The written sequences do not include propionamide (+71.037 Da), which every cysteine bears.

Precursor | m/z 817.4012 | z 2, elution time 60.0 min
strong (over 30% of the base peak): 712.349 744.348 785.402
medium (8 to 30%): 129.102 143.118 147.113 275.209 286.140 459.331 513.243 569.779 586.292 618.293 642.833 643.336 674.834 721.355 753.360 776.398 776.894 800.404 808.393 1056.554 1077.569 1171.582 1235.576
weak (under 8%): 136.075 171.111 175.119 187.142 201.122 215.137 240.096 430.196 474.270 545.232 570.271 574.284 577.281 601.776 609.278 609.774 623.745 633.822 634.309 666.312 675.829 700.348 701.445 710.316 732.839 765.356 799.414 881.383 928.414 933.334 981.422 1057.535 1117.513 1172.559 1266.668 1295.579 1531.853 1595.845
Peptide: AVDIPHM(+15.99)DIEALKK with a calcium ion in place of two protons (+37.947 Da) (unlocalised) [85%]; else another sequence or form [15%]
Protein match: Large ribosomal subunit protein uL1 (RPL10A, P62906) | Species: Homo sapiens
Matched peaks:
| m/z | ion |
|---|---|
| 785.402 | precursor-CH4SO 2+ |
| 744.348 | b13 2+ |
| 129.102 | y1-H2O |
| 618.293 | y10 2+ |
| 286.140 | b3 |
| 808.393 | precursor-H2O 2+ |
| 586.292 | y10-CH4SO 2+ |
| 674.834 | y11 2+ |
| 275.209 | y2 |
| 643.336 | y11-CH4SO 2+ isotope |
| 642.833 | y11-CH4SO 2+ |
| 1235.576 | y10 |
| 147.113 | y1 |
| 1171.582 | y10-CH4SO |
| 143.118 | a2 |
| 459.331 | y4 |
| 171.111 | b2 |
| 609.774 | y10-NH3 2+ |

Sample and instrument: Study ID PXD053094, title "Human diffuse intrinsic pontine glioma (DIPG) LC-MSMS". Species of origin: Homo sapiens. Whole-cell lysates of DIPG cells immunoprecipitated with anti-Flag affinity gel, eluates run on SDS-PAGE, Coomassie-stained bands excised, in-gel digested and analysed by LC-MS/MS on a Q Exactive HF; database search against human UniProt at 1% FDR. The digesting enzyme was trypsin. Data were collected with HCD fragmentation on Q Exactive HF.